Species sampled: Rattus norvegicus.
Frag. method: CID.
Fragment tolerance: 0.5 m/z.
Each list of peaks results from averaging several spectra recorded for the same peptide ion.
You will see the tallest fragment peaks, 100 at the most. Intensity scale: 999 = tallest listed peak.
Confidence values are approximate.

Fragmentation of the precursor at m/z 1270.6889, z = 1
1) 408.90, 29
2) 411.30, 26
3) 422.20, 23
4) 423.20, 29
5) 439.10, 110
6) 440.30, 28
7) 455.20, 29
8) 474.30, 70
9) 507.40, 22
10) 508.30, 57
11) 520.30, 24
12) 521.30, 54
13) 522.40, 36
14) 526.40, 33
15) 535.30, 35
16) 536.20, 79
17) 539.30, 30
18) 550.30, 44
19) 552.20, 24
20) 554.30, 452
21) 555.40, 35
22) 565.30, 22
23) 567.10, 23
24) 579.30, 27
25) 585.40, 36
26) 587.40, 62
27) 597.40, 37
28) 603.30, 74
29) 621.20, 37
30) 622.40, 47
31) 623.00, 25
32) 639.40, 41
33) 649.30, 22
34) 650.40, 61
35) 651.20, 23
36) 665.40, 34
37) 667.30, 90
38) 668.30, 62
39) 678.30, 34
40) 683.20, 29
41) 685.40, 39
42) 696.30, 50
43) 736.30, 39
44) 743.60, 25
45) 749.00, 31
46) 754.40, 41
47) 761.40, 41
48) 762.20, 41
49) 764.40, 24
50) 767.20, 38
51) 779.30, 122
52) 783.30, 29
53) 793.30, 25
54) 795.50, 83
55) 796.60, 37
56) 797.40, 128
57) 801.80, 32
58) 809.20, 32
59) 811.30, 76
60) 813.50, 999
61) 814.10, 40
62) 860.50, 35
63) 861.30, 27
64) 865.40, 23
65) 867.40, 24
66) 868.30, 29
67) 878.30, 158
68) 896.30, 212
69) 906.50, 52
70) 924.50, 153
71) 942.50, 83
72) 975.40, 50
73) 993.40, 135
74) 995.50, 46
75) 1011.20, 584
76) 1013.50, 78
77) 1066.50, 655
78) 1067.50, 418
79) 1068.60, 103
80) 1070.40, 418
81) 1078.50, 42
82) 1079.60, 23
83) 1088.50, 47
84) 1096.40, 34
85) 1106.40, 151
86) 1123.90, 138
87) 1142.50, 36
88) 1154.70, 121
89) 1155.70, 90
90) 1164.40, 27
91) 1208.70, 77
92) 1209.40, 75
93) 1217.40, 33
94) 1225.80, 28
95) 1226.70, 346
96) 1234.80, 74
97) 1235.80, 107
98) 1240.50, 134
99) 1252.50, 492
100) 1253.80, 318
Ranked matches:
#1 SLGAEPLEVDLK	99%
Mods: none
Formula: C56H95N13O20
Explained intensity: 37%
Bond coverage: 6 of 11
Stretches of unproven order: S1-L2, G3-A4, P6-E8, L11-K12
Annotated peaks:
mz,ion
779.30,b8-H2O
797.40,b8
813.50,y7
878.30,b9-H2O
896.30,b9
924.50,y8-H2O
942.50,y8
993.40,b10-H2O
1011.20,b10
1070.40,y10
1106.40,b11-H2O
1252.50,precursor-H2O